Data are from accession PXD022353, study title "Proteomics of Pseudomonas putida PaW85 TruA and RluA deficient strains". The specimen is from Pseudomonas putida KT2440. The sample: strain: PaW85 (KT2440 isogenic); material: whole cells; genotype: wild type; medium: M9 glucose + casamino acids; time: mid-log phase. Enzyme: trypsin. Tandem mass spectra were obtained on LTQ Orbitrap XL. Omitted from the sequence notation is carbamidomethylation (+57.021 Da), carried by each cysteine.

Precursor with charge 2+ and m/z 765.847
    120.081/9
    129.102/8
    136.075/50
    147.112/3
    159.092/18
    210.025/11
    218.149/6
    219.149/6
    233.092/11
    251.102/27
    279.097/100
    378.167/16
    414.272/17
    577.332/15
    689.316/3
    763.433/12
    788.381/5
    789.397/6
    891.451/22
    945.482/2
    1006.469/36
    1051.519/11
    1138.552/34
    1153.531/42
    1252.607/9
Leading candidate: YDVFDSNETLEAK
Confidence: probable, 90%
Modifications: none
Elemental formula: C67H99N15O26
Calculated mass: 1529.6886 Da
Bond coverage: 6 of 12
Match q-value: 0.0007
Residues whose order the peaks leave open: Y1-D2, S6-E11
Fragment assignments: 120.081 (F immonium), 129.102 (y1-H2O), 136.075 (Y immonium), 147.112 (y1), 218.149 (y2), 251.102 (a2), 279.097 (b2), 378.167 (b3), 891.451 (y8), 1006.469 (y9), 1153.531 (y10), 1252.607 (y11)